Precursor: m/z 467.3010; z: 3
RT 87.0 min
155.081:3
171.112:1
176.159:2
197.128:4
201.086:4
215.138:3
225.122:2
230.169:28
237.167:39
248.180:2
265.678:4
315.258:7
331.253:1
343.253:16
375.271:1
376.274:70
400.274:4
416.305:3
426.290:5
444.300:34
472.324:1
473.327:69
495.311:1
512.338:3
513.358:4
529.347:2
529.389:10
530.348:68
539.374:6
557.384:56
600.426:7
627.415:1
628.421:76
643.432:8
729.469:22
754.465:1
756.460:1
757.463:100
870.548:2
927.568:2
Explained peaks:
ion	m/z
internal GP	155.081
internal IG	171.112
internal TL-H2O	197.128
internal AE	201.086
internal TL	215.138
intact tag	230.169
y2++	237.167
y3++	265.678
a1	315.258
b1	343.253
y1	376.274
a2	416.305
b2-H2O	426.290
b2	444.300
y2	473.327
y3-H2O	512.338
a3	529.389
y3	530.348
b3-H2O	539.374
b3	557.384
a4	600.426
b4	628.421
y4	643.432
a5	729.469
y5-H2O	754.465
b5	757.463
b6	870.548
b7	927.568
Putative peptide: [TMT6plex]-LTLAEIGPK[TMT6plex], probability 99%
PTMs: a TMT 6/10/11-plex tag on the N-terminus and a TMT 6/10/11-plex tag on K9
Share of listed intensity explained: 97%
Bonds covered: 8 of 8
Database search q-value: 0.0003
Protein match: Protein tolkin (tok, Q9VC47)
Protein positions: 310-318
Organism: Drosophila melanogaster
Order not shown by the fragments: none

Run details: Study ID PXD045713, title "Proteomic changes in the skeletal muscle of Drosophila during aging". Sample source (organism): Drosophila melanogaster. The sample: run type: fraction series; strain: w1118; material: thorax (skeletal muscle), male; mixed conditions: age 1 week and 8 weeks; fraction: 4. Proteolysis was carried out with trypsin. Tandem mass spectra were obtained on Orbitrap Fusion by means of HCD fragmentation.